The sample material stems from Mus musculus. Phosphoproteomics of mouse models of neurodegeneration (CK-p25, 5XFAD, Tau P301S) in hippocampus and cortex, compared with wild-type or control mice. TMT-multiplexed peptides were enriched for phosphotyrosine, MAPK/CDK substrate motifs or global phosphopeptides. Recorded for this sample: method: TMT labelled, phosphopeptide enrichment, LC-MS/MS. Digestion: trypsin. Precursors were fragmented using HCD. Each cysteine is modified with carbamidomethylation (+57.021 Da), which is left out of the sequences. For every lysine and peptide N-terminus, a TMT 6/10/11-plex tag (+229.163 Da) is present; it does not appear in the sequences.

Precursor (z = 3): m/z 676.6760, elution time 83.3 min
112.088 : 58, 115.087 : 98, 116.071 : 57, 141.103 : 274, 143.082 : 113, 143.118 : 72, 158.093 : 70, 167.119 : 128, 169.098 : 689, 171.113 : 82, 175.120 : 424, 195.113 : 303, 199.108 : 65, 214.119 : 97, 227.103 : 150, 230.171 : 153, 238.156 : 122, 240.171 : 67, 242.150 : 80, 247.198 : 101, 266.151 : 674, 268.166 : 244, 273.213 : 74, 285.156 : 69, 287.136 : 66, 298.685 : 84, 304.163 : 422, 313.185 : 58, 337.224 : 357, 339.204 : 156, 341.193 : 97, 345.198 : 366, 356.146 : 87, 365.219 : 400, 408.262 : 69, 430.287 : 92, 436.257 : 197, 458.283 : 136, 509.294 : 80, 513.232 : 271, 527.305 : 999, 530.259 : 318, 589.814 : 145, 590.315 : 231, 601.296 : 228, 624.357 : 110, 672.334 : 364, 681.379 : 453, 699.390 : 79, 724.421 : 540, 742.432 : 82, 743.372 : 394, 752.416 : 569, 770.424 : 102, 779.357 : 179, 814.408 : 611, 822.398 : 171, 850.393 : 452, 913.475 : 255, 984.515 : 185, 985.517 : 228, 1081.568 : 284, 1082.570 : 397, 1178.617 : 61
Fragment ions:
112.088 → R-NH3 immonium
115.087 → internal AA-CO
141.103 → internal AP-CO
143.082 → internal AA
143.118 → internal AV-CO
158.093 → y1-NH3
167.119 → internal PP-CO
169.098 → internal AP
171.113 → internal AV
175.120 → y1
195.113 → internal PP
199.108 → internal PE-CO
214.119 → internal AAA
227.103 → internal PE
230.171 → cleaved tag
242.150 → internal AVA
266.151 → internal APP
268.166 → internal PAV
285.156 → internal AAAA
287.136 → y2-NH3
304.163 → y2
339.204 → internal PAVA
345.198 → b1
356.146 → internal PEE
365.219 → internal PPAV
430.287 → a2
436.257 → internal PPAVA
458.283 → b2
513.232 → y4-NH3
527.305 → b3-H3PO4
530.259 → y4
589.814 → y12^2
601.296 → y5
624.357 → b4-H3PO4
672.334 → y6
681.379 → b5-H3PO4
743.372 → y7
752.416 → b6-H3PO4
779.357 → b5
814.408 → y8
822.398 → a6
850.393 → b6
913.475 → y9
984.515 → y10
985.517 → y10+i
1081.568 → y11
1178.617 → y12
Proposed sequence: DLS[Phospho]PGAPPAVAAAAPEER
Confidence: 0.99
PTMs: phosphorylation on S3 | Molecular formula: C82[13C]4H140N22[15N]O31P | Precursor error: +6.6 ppm | Order not fixed by the main ion series: S3-G5, P15-E16